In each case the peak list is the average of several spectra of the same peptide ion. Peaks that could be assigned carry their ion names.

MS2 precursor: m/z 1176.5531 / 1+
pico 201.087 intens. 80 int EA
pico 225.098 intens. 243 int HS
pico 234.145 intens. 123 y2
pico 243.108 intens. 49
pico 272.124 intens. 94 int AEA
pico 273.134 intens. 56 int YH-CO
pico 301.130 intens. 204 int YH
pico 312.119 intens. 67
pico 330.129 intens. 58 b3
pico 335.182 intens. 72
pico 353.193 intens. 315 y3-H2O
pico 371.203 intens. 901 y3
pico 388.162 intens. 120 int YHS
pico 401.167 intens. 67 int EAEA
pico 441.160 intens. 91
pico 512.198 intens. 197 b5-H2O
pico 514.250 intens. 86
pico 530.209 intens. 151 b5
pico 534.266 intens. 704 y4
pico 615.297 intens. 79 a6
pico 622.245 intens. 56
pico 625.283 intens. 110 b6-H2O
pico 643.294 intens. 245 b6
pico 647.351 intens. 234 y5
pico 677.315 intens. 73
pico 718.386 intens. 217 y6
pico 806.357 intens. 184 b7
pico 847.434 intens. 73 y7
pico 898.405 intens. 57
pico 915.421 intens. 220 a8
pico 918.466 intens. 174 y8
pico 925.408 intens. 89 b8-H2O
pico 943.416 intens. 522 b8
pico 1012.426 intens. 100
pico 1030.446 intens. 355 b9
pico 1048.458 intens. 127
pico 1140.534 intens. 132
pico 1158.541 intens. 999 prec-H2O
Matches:
1. EEAEALYHSK - confident
Modifications: none
Matched intensity: 88%
Bonds covered: 8 of 9
Source protein: Keratin, type II cytoskeletal 2 epidermal (KRT2, P35908)

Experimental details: The sample under study is from Homo sapiens. Fragmented by HCD.